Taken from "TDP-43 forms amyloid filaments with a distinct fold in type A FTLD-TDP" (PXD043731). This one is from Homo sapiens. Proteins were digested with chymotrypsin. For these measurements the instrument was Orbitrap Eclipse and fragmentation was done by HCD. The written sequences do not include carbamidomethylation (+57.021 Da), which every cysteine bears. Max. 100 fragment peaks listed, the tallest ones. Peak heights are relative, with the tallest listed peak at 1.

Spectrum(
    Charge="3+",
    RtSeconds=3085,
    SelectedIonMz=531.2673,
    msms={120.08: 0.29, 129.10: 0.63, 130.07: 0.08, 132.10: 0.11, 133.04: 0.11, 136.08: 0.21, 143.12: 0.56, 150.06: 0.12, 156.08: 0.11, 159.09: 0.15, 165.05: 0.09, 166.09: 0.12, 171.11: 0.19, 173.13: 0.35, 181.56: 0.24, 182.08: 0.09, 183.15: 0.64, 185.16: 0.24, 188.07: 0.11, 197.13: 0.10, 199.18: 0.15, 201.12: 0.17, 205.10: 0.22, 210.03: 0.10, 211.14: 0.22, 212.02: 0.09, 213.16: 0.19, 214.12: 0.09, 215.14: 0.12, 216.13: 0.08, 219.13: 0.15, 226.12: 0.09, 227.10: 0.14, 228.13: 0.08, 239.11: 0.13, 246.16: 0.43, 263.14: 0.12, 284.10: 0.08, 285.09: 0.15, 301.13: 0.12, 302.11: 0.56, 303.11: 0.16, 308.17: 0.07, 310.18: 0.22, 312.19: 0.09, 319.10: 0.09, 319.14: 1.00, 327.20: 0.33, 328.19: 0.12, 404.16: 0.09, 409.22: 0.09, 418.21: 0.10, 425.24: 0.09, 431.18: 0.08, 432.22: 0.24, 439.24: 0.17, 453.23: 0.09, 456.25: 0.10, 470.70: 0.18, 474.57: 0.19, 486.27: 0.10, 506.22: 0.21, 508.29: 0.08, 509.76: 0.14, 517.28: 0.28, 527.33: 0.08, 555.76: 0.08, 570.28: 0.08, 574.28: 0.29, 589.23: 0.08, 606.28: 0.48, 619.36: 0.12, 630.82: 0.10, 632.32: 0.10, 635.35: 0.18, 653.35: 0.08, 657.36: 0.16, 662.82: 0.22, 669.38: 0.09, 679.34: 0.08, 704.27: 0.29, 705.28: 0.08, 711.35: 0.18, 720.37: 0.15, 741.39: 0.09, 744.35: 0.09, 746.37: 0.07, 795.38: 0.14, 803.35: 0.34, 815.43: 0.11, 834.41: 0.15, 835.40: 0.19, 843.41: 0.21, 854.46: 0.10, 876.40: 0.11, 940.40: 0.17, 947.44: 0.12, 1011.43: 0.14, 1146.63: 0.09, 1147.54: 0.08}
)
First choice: GLPITVAHVDGQTH[Oxidation]M
Reliability: 0.55
Alternative assignments: GLPITVAHVDGQTHM[Oxidation] - 0.45
These differ only in where the modification sits.
Protein match: Glutathione S-transferase kappa 1 (GSTK1, Q9Y2Q3); Location: 182-196; Protein's organism: Homo sapiens; Observed mass: 1590.780 Da
Fragment assignments (first sequence): y1 = 150.06; y2 = 303.11; y3 = 404.16; y5 = 589.23; y6 = 704.27; y7 = 803.35; y8 = 940.40; y8^2+ = 470.70; y9 = 1011.43; y9^2+ = 506.22; y10^2+ = 555.76; y11^2+ = 606.28; y12^2+ = 662.82; y13^2+ = 711.35; y13^3+ = 474.57; b2 = 171.11; a2 = 143.12